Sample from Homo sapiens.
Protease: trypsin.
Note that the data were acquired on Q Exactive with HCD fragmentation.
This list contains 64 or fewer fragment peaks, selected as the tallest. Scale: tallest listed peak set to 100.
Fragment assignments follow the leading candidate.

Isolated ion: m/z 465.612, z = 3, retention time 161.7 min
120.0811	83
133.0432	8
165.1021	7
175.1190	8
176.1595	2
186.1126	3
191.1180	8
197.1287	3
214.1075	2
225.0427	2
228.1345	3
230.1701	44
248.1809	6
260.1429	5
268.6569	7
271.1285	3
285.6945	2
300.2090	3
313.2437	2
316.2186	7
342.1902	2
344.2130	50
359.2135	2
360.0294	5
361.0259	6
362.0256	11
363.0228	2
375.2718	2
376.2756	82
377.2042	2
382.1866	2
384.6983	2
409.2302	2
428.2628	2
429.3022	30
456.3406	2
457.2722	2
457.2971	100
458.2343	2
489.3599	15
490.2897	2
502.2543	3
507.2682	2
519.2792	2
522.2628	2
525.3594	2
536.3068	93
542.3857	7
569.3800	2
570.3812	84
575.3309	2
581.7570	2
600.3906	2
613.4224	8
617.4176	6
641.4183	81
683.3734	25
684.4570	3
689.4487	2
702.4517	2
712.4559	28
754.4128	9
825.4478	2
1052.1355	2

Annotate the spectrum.
457.30 b2, 536.31 y2, 570.38 b3, 120.08 imm. F, 376.28 y1, 641.42 b4, 344.21 b1, 230.17 intact tag, 429.30 a2, 712.46 b5, 683.37 y3, 754.41 y4, 133.04 imm. C(cam), 613.42 a4, 268.66 y2^2+, 542.39 a3, 316.22 a1, 260.14 y2-NH3^2+, 684.46 a5, 519.28 y2-NH3, 825.45 y5, 342.19 y3^2+

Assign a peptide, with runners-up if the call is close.
#1 [+229.1629]-NLLAAFC[+57.0215]K[+229.1629] 99%

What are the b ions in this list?
b1, b2, b3, b4 and b5.